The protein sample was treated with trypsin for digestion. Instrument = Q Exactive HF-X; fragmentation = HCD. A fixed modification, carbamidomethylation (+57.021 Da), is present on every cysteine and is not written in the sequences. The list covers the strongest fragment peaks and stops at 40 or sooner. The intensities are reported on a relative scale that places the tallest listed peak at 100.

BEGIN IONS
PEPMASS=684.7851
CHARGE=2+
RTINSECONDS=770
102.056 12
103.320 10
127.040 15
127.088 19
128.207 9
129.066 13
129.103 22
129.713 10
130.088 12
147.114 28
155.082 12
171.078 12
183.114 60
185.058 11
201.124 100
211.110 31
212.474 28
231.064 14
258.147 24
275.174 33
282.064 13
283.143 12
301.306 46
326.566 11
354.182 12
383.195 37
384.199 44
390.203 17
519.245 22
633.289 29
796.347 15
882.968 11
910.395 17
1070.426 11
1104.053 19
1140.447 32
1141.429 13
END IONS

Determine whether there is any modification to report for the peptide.
No.

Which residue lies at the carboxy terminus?
K = lysine.

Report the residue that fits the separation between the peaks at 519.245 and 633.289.
Observed 114.044, residue mass 114.043, matched to asparagine (N).

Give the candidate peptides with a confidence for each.
EVDDNYNEDQK
ID confidence: near certain

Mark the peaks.
ion	m/z
a1	102.056
y1-H2O	129.103
y1-NH3	130.088
y1	147.114
a2	201.124
b2-H2O	211.110
int(DD)	231.064
y2-NH3	258.147
y2	275.174
y3	390.203
y4	519.245
y5	633.289
y6	796.347
y7	910.395
y9	1140.447

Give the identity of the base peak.
The signal at m/z 201.124 corresponds to a2, namely the first 2 residues (EV), charge 1+, minus CO.